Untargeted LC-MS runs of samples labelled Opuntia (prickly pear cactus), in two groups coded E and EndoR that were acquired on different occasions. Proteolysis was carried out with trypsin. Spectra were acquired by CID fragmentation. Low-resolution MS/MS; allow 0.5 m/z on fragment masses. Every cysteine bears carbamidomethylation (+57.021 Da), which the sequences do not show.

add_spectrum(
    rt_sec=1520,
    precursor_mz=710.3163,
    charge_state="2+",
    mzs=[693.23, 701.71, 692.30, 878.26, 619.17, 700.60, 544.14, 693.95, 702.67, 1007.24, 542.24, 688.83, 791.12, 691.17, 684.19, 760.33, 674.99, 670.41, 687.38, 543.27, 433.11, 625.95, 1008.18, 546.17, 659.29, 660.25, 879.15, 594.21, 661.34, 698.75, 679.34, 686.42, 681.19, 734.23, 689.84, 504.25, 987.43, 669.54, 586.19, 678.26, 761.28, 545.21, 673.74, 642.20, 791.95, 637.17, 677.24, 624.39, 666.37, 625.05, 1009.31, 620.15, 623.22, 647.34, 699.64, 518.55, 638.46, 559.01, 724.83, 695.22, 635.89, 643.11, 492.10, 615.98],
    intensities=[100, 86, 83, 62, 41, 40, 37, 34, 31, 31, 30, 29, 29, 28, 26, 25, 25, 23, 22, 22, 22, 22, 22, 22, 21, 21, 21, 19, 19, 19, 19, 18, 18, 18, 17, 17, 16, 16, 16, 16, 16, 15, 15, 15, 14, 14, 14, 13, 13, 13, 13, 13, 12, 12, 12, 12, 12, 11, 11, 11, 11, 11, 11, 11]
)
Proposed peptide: AVEIESGDGEEER (confidence 99%)
Chemical formula: C56H90N16O27 | Matched intensity: 29% | Backbone bonds with an ion: 5 of 12 | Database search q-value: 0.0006 | Residues the ladder does not order: A1-I4, S6-G7, G9-E10, E11-R13
Peak assignments: {"prec-H2O²⁺": 701.71, "y8": 878.26, "y5": 619.17, "y4-H2O": 544.14, "y9": 1007.24, "b5": 542.24, "y3": 433.11, "y9 M+1": 1008.18, "y8 M+1": 879.15, "y6": 734.23, "y9²⁺": 504.25, "b10": 987.43, "y4-H2O M+1": 545.21, "y5 M+1": 620.15}